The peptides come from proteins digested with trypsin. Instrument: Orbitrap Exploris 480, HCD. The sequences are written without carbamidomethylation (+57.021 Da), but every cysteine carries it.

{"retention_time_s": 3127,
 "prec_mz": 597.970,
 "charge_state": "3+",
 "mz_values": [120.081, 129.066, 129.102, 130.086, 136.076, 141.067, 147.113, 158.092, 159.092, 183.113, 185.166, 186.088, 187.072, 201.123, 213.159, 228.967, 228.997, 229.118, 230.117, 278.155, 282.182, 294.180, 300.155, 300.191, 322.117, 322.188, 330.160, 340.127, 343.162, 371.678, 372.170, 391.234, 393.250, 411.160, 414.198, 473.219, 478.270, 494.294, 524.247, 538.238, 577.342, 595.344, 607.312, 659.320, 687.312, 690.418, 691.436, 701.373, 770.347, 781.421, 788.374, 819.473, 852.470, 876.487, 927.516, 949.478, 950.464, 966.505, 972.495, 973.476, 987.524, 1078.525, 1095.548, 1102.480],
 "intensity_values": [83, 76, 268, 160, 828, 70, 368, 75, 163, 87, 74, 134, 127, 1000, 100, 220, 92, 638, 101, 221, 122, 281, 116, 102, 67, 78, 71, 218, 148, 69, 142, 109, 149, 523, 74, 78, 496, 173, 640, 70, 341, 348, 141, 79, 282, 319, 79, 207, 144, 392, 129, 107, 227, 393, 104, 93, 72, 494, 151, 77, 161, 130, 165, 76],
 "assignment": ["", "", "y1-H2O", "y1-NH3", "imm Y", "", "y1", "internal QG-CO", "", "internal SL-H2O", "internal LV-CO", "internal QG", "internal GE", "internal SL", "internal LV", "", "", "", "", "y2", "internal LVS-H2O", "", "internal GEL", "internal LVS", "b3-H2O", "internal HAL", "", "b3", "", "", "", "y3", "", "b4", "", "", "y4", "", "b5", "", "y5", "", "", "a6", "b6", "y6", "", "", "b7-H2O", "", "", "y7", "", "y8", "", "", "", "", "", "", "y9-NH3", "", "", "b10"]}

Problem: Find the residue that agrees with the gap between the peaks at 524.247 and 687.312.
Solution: A difference of 163.065 is observed; it matches tyrosine (Y), residue mass 163.063.

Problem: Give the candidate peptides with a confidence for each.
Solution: SDHALYTQGELVSLMK (confidence 99%)
Probable co-eluting peptide: VENAWTTVFK [z=2] - b2 at 229.118 | y2 at 294.180 | b3 at 343.162 | y3 at 393.250 | b4 at 414.198 | y5 at 595.344 | y6 at 781.421 | y8 at 966.505 | y9 at 1095.548